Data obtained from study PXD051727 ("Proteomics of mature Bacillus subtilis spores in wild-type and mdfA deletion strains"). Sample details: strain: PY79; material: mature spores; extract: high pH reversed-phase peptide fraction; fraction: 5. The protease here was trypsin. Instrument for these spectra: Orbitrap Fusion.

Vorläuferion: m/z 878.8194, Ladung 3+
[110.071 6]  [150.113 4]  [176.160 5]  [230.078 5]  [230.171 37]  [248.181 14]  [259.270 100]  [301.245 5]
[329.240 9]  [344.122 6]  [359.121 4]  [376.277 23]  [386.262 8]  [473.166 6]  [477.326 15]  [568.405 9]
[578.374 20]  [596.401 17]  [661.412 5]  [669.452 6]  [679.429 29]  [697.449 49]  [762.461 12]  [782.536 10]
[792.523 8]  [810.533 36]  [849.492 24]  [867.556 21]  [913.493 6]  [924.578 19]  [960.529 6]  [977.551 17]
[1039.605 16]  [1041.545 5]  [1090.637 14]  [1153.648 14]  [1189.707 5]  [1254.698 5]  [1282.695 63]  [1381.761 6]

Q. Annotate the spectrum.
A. 376.277 is y1, 477.326 is y2, 578.374 is y3, 679.429 is y4, 913.493 is y6, 1041.545 is y7, 329.240 is b1, 386.262 is b2, 596.401 is b4, 697.449 is b5, 810.533 is b6, 867.556 is b7, 924.578 is b8, 1039.605 is b9, 1153.648 is b10, 1282.695 is b11, 1381.761 is b12, 661.412 is y4-H2O, 762.461 is y5-CH4SO, 849.492 is y6-CH4SO, 977.551 is y7-CH4SO, 1090.637 is y8-CH4SO, 1189.707 is y9-CH4SO, 792.523 is b6-H2O, 301.245 is a1, 568.405 is a4, 669.452 is a5, 782.536 is a6, 1254.698 is a11, 230.078 is N(deam)N internal, 344.122 is GGN(deam)N internal, 359.121 is N(deam)NE internal, 230.171 is intact tag

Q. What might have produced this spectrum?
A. (tmt)-VGPLTIGGN(deam)NEVVIQSM(ox)TTTK(tmt)
Confidence: probable

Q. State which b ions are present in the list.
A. b1, b2, b4, b5, b6, b7, b8, b9, b10, b11 and b12.

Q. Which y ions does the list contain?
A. y1, y2, y3, y4, y6 and y7.